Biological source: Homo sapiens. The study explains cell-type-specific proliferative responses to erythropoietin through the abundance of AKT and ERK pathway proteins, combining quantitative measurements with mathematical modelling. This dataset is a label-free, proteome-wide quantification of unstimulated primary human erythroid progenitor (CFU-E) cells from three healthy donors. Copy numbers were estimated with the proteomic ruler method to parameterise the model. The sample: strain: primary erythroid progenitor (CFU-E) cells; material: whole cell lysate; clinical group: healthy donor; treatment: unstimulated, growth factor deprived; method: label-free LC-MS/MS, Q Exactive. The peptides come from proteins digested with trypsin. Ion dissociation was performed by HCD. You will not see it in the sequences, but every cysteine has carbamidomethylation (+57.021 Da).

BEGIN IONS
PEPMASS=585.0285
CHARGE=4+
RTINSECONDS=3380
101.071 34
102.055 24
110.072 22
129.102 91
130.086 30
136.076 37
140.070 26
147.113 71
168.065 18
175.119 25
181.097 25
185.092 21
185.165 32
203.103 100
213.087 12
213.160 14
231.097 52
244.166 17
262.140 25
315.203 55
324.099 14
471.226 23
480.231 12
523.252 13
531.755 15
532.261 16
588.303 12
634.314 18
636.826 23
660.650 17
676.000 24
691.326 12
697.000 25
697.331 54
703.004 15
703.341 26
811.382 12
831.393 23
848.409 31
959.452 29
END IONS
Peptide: TEQTEKAEEETRM(+15.99)ENSLPAK (possible, 60%)
Peak identities: 101.071 = immonium Q; 102.055 = immonium E; 129.102 = y1-H2O; 130.086 = y1-NH3; 147.113 = y1; 203.103 = a2; 213.087 = b2-H2O; 231.097 = b2; 315.203 = y3; 703.004 = y18(3+); 703.341 = y18(3+)+i